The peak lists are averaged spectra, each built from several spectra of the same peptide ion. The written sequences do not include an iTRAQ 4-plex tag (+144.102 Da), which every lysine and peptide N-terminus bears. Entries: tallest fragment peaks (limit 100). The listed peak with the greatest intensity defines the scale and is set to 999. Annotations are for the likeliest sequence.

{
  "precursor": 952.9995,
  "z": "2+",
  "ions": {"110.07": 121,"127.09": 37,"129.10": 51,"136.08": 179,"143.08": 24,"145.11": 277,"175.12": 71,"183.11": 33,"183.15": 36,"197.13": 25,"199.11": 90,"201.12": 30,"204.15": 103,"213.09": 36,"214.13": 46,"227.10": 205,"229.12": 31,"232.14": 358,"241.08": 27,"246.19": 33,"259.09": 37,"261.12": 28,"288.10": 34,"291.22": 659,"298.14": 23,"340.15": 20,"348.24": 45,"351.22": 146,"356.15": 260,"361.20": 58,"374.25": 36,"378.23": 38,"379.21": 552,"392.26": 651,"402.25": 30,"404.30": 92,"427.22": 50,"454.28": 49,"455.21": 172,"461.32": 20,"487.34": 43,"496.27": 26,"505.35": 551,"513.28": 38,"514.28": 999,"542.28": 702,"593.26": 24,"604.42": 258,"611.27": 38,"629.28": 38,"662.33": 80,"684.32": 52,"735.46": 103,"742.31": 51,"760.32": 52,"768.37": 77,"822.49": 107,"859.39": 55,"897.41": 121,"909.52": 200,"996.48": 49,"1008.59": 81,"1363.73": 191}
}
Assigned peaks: 291.22 = y(1) +K | 392.26 = y(2) +T | 505.35 = y(3) +L | 604.42 = y(4) +V | 735.46 = y(5) +M | 822.49 = y(6) +S | 909.52 = y(7) +S | 1008.59 = y(8) +V | 1363.73 = y(11) +PEE | 232.14 = b(1) +S | 379.21 = b(2) +F | 542.28 = b(3) +Y | 768.37 = b(5) +PE | 897.41 = b(6) +E | 996.48 = b(7) +V | 374.25 = y(2)-H2O | 487.34 = y(3)-H2O | 361.20 = b(2)-H2O | 204.15 = a(1) | 351.22 = a(2) | 514.28 = a(3) | 199.11 = PE-CO internal | 201.12 = EV-CO internal | 227.10 = PE internal | 229.12 = EV internal | 241.08 = EE-H2O internal | 259.09 = EE internal | 261.12 = YP internal | 356.15 = PEE internal | 455.21 = PEEV internal | 629.28 = PEEVSS internal | 136.08 = Y immonium | 145.11 = tag ion
Proposed peptide: SFYPEEVSSMVLTK [99%]
Molecular formula: C81[13C]6H137N17[15N]2O26S
Calculated monoisotopic mass: 1903.9845 Da
Matched intensity: 85%
Stretches of unproven order: P4-E5

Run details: Sample: Plasmodium falciparum. Fragmented using HCD.